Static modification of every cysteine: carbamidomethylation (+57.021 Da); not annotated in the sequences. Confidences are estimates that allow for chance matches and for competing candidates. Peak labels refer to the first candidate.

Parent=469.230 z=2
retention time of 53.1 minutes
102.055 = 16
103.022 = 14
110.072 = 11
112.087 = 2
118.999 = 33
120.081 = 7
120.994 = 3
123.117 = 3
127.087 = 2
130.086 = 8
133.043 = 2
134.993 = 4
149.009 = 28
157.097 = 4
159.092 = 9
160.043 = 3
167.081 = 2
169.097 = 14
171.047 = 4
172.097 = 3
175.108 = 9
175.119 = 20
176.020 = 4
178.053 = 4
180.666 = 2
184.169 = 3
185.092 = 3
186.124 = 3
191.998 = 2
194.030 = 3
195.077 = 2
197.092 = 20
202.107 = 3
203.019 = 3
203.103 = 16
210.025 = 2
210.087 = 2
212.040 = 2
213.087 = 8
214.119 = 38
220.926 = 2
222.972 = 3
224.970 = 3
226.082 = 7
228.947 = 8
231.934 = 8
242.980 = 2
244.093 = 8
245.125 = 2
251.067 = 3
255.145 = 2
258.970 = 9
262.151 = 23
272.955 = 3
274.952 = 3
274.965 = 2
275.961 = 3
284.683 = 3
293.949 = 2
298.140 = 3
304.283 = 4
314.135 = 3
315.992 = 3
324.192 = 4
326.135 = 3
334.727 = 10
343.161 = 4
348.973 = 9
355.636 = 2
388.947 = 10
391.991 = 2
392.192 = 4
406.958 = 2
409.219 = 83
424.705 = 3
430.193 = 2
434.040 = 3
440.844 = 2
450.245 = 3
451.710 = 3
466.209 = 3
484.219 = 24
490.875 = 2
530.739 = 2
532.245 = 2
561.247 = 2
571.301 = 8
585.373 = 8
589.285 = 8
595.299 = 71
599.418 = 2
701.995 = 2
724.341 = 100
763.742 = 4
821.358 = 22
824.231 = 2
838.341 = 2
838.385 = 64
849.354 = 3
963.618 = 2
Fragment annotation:
- 724.341: y5
- 409.219: y3
- 595.299: y4
- 838.385: y6
- 214.119: b2
- 262.151: y2
- 821.358: y6-NH3
- 197.092: b2-NH3
- 175.119: y1
- 102.055: imm E
- 159.092: imm W
- 244.093: internal-NE
- 226.082: internal-NE-H2O
- 120.081: imm F
- 343.161: b3
- 392.192: y3-NH3
- 186.124: a2
- 326.135: b3-NH3
- 245.125: y2-NH3
- 112.087: imm R-NH3
Assignment: VNEWFSR
Confidence: 0.99
Not ruled out: none close
Modified residues: none
Elemental formula: C43H60N12O12
Theoretical neutral mass: 936.4454 Da
Matched intensity: 55%
Bonds covered: 6 of 6
From protein: Breast cancer type 1 susceptibility protein (BRCA1, P38398)
Protein's organism: Homo sapiens

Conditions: This sample is of Homo sapiens origin. The sample: strain: U2OS; material: cells; extract: SUMO-modified peptides enriched; method: Q Exactive HF, unfractionated; fraction: unfractionated. Proteins were proteolysed with trypsin. Fragmented using HCD.